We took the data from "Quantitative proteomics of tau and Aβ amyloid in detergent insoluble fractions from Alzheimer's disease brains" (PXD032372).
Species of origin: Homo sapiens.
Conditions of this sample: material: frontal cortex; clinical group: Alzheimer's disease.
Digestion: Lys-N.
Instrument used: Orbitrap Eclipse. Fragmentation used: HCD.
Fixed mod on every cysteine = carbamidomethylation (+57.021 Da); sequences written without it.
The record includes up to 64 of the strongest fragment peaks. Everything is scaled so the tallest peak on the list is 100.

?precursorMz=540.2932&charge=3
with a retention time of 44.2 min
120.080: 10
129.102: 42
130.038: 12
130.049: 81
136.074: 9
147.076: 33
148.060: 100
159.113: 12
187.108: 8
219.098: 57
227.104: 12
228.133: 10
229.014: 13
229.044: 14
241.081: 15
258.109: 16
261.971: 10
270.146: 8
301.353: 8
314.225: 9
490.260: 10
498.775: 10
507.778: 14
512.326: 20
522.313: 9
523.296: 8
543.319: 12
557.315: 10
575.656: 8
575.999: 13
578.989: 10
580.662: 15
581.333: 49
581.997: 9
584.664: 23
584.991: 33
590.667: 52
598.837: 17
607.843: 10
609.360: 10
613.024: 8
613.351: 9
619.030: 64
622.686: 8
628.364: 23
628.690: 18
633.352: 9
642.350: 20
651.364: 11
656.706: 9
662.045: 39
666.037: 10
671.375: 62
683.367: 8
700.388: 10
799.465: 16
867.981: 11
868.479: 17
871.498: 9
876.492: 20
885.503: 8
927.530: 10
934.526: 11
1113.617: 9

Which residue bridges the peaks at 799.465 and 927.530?
Taking the difference yields 128.065, in agreement with glutamine (Q), residue mass 128.059.

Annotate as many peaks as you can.
148.060 (y1); 219.098 (y2); 700.388 (b6); 799.465 (b7); 927.530 (b8); 507.778 (b9^2); 1113.617 (b10); 557.315 (b10^2); 607.843 (b11^2); 651.364 (b12^2); 130.049 (y1-H2O); 683.367 (b6-NH3); 498.775 (b9-H2O^2); 598.837 (b11-H2O^2); 642.350 (b12-H2O^2)

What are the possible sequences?
KTKENVVQSVTSVAE [0.99]

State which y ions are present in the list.
y1 and y2.

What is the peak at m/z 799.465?
The peak at m/z 799.465 is b7: the first 7 residues (KTKENVV), charge 1+.

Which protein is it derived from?
Gamma-synuclein (SNCG, O76070), residues 43 to 57.